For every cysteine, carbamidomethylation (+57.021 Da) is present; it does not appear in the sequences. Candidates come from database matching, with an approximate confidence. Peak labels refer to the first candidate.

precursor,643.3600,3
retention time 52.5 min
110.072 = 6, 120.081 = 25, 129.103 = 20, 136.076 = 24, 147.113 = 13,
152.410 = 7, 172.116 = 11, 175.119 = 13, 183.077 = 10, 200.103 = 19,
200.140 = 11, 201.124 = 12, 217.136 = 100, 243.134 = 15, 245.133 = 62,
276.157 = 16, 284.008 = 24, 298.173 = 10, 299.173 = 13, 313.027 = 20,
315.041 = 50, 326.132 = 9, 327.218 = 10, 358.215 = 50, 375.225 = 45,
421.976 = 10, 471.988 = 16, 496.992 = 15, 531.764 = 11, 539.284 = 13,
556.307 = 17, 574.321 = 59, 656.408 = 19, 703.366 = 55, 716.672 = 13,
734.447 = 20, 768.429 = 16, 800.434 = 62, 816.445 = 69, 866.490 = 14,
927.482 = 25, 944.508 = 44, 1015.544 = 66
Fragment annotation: 147.113 (y1 +K); 276.157 (y2 +E); 375.225 (y3 +V); 574.321 (y5 +AQ); 703.366 (y6 +E); 816.445 (y7 +L); 944.508 (y8 +Q); 1015.544 (y9 +A); 245.133 (b2 +ML); 358.215 (b3 +I); 800.434 (b7); 129.103 (y1-H2O); 556.307 (y5-H2O); 927.482 (y8-NH3); 217.136 (a2); 200.103 (internal AQ); 201.124 (internal LS); 243.134 (internal LE); 299.173 (internal NIA)
Suggested sequence: MLILSQNIAQLEAQVEK
Probability: 90%
Close rivals: -
PTMs: none
Chemical formula: C84H146N22O27S
Mass error: +6.9 ppm
Matched intensity: 67%
Backbone bonds with an ion: 11 of 16
From protein: Serologically defined colon cancer antigen 8 (SDCCAG8, Q86SQ7)
Position in protein: 408-424
Measured neutral mass: 1927.058 Da
Order not shown by the fragments: M1-L2, L4-N7, A13-Q14

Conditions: The sample was taken from Homo sapiens. Peptides were generated by digestion with trypsin. The data were collected using HCD fragmentation.